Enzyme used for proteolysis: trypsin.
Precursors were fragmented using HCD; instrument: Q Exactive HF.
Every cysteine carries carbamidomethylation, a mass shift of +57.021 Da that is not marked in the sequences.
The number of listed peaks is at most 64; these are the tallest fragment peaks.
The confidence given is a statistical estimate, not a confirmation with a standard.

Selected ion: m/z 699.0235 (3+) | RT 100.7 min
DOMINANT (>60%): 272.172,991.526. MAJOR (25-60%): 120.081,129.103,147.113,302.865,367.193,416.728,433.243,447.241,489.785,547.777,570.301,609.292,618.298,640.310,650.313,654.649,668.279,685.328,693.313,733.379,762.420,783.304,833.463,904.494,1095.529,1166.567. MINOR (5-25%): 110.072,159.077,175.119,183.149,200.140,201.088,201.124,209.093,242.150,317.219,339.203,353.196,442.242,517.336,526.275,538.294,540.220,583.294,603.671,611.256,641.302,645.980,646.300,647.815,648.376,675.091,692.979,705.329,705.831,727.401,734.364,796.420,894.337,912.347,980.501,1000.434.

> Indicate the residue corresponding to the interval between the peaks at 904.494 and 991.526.
Delta = 87.032; match: serine (S) (residue mass 87.032).

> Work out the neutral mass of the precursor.
Result 2094.049 Da; calc: (m/z − 1.00728) × 3.

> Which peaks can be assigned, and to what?
* 147.113 = y1 +K
* 317.219 = y3 +AV
* 517.336 = y5 +SI
* 648.376 = y6 +M
* 762.420 = y7 +N
* 833.463 = y8 +A
* 904.494 = y9 +A
* 991.526 = y10 +S
* 734.364 = y14^2
* 200.140 = b2 +AK
* 727.401 = b7
* 129.103 = y1-18
* 796.420 = b8-98
* 447.241 = b9-98^2

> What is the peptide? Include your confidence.
AKEVAEVS[+79.9663]PLSAANMSIAVK
P(correct): 99%

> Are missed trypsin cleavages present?
1, after K2.

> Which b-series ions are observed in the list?
b2 and b7.

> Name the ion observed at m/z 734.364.
That's y14^2 at m/z 734.364, in other words the last 14 residues (VSPLSAANMSIAVK), charge 2+.